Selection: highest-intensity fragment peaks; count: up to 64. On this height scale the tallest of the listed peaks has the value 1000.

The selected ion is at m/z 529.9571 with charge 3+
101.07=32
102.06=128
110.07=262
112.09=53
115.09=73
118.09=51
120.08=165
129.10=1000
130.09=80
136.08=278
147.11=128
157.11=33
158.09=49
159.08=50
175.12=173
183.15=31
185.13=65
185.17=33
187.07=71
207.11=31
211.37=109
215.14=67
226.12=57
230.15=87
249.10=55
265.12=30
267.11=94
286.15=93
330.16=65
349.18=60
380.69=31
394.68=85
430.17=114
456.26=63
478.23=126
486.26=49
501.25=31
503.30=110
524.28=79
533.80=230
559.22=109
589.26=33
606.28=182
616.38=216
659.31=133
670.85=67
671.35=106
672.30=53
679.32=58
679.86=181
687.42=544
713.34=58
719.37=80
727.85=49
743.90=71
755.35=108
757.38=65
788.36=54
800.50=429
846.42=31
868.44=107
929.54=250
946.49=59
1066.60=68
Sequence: TKYEHELALRQTV (99%)
Precursor mass error: +4.9 ppm
Explained intensity: 56%
From protein: Keratin, type I cytoskeletal 16 (KRT16, P08779)
Residues whose order the peaks leave open: Y3-E4, R10-T12
Identified fragments: 101.07 (imm(Q)); 102.06 (imm(E)); 110.07 (imm(H)); 112.09 (imm(R-NH3)); 118.09 (y1); 136.08 (imm(Y)); 185.13 (int. LA); 230.15 (b2); 249.10 (int. EH-H2O); 267.11 (int. EH); 330.16 (b5^2); 394.68 (b6^2); 430.17 (int. YEH); 478.23 (b8-NH3^2); 486.26 (y4-NH3); 503.30 (y4); 524.28 (parent-NH3^3); 533.80 (y9^2); 559.22 (int. YEHE); 616.38 (y5); 659.31 (b5); 670.85 (y11-H2O^2); 671.35 (y11-NH3^2); 679.86 (y11^2); 687.42 (y6); 743.90 (y12^2); 788.36 (b6); 800.50 (y7); 929.54 (y8); 1066.60 (y9)

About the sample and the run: The biological source of the sample is Homo sapiens. Experimental condition: material: stimulated saliva; extract: LysC and trypsin digest; method: nano-LC C18 reversed phase, Q Exactive HF, top12 DDA HCD. The fragmentation method was HCD.